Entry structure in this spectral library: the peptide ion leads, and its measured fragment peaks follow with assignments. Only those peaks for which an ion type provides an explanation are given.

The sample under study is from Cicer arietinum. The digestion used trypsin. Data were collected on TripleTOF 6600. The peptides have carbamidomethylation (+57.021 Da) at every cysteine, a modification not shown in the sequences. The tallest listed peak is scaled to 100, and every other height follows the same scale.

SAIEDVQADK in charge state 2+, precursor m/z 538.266
333.177 Th, 40 "y_3"
459.240 Th, 40 "y_8 2+"
529.258 Th, 20 "parent-H2O 2+"
675.321 Th, 40 "y_6"
786.360 Th, 60 "y_7-H2O"
804.367 Th, 100 "y_7"
917.444 Th, 80 "y_8"
988.501 Th, 17 "y_9"
Estimated probability: 0.99

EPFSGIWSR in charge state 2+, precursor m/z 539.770
120.082 Th, 93 "imm. F"
175.118 Th, 31 "y_1"
199.105 Th, 18 "a_2"
209.092 Th, 27 "b_2-H2O"
235.110 Th, 18 "internal FS"
262.154 Th, 36 "y_2"
448.232 Th, 45 "y_3"
500.208 Th, 9 "b_5-H2O"
561.317 Th, 18 "y_4"
618.330 Th, 85 "y_5"
687.354 Th, 9 "y_6-H2O"
705.367 Th, 100 "y_6"
834.418 Th, 9 "y_7-H2O"
852.438 Th, 62 "y_7"
Estimated probability: 0.99

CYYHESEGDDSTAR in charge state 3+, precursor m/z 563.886
102.055 Th, 18 "imm. E"
110.071 Th, 16 "imm. H"
133.044 Th, 24 "a_1"
136.074 Th, 22 "imm. Y"
173.056 Th, 7 "internal GD"
175.120 Th, 23 "y_1"
203.067 Th, 10 "internal DS"
217.083 Th, 7 "internal ES"
229.132 Th, 9 "y_2-NH3"
246.155 Th, 19 "y_2"
267.108 Th, 10 "internal HE"
273.135 Th, 11 "internal YH-CO"
288.082 Th, 8 "internal GDD"
296.106 Th, 69 "a_2"
301.131 Th, 28 "internal YH"
324.104 Th, 19 "b_2"
347.204 Th, 50 "y_3"
430.172 Th, 11 "internal YHE"
434.236 Th, 82 "y_4"
485.172 Th, 10 "b_7 2+"
549.262 Th, 100 "y_5"
596.230 Th, 10 "a_4"
624.228 Th, 18 "b_4"
664.292 Th, 31 "y_6"
721.314 Th, 89 "y_7"
753.268 Th, 12 "b_5"
765.310 Th, 7 "y_13 2+"
822.286 Th, 10 "b_6-H2O"
832.345 Th, 9 "y_8-H2O"
840.298 Th, 29 "b_6"
850.345 Th, 26 "y_8"
919.365 Th, 10 "y_9-H2O"
937.389 Th, 42 "y_9"
951.328 Th, 9 "b_7-H2O"
969.339 Th, 9 "b_7"
1048.415 Th, 13 "y_10-H2O"
1066.434 Th, 28 "y_10"
1141.387 Th, 9 "b_9"
1203.491 Th, 11 "y_11"
1348.547 Th, 14 "y_12-H2O"
1366.549 Th, 23 "y_12"
1689.648 Th, 26 "parent"
Estimated probability: 0.99